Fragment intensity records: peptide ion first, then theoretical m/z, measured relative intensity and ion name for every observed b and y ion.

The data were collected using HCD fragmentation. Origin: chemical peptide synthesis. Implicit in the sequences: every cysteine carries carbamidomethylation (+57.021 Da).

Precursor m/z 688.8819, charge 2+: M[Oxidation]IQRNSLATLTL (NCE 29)
132.102|86 [y1]
233.150|1000 [y2]
261.127|74 [b2]
346.234|74 [y3]
373.684|86 [b6++]
389.185|12 [b3]
430.226|161 [b7++]
447.281|37 [y4]
465.745|321 [b8++]
516.269|543 [b9++]
518.318|25 [y5]
545.286|37 [b4]
558.822|99 [y10++]
572.811|62 [b10++]
623.335|284 [b11++]
659.329|37 [b5]
746.361|86 [b6]
859.445|235 [b7]
930.483|457 [b8]
1031.530|457 [b9]
1116.637|148 [y10]
1144.614|383 [b10]

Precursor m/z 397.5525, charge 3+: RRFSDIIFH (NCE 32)
156.077|620 [y1]
157.108|20 [b2++]
274.159|10 [b4++]
303.145|110 [y2]
331.672|1000 [b5++]
388.214|310 [b6++]
416.229|30 [y3]
444.756|270 [b7++]
518.290|100 [b8++]
529.313|20 [y4]
644.340|10 [y5]
662.337|50 [b5]
775.421|70 [b6]
888.505|50 [b7]

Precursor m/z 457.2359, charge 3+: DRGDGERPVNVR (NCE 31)
175.119|200 [y1]
272.135|46 [b2]
274.187|15 [y2]
292.679|123 [y5++]
329.157|46 [b3]
370.730|123 [y6++]
388.230|92 [y3]
393.678|369 [b7++]
444.184|415 [b4]
463.762|1000 [y8++]
487.299|62 [y4]
491.739|92 [b9++]
501.205|62 [b5]
521.275|46 [y9++]
548.760|246 [b10++]
549.786|400 [y10++]
598.294|139 [b11++]
630.248|108 [b6]

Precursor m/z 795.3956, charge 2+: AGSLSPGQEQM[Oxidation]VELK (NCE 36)
129.066|143 [b2]
147.113|375 [y1]
216.098|1000 [b3]
260.197|554 [y2]
329.182|71 [b4]
389.239|250 [y3]
416.214|232 [b5]
488.308|250 [y4]
513.267|18 [b6]
570.288|18 [b7]
587.792|821 [y10++]
631.308|107 [y11++]
635.343|268 [y5]
698.347|18 [b8]
763.402|232 [y6]
892.444|286 [y7]
1020.503|107 [y8]
1077.525|411 [y9]
1174.577|1000 [y10]
1261.609|161 [y11]

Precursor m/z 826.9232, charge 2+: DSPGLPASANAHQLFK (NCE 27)
147.113|20 [y1]
294.181|30 [y2]
357.140|270 [b4]
407.265|20 [y3]
470.225|250 [b5]
508.270|10 [y9++]
535.324|20 [y4]
592.315|490 [y11++]
648.857|40 [y12++]
672.383|30 [y5]
725.894|620 [y14++]
743.420|20 [y6]
769.410|70 [y15++]
857.463|30 [y7]
928.500|30 [y8]
1015.532|80 [y9]
1086.569|40 [y10]
1183.622|1000 [y11]
1353.727|30 [y13]
1359.665|10 [b14]

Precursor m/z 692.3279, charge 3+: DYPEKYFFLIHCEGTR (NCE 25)
279.098|111 [b2]
380.164|222 [y6++]
622.261|222 [y5]
721.848|222 [y11++]
727.361|111 [b11++]
759.320|333 [y6]
785.895|111 [y12++]
850.417|111 [y13++]
898.943|1000 [y14++]

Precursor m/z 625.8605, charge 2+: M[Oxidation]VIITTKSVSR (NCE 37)
175.119|250 [y1]
247.111|650 [b2]
262.151|40 [y2]
360.195|580 [b3]
389.725|110 [y7++]
446.267|120 [y8++]
448.251|200 [y4]
502.809|110 [y9++]
576.346|120 [y5]
677.394|340 [y6]
778.442|940 [y7]
891.526|1000 [y8]
1004.610|800 [y9]
1103.678|60 [y10]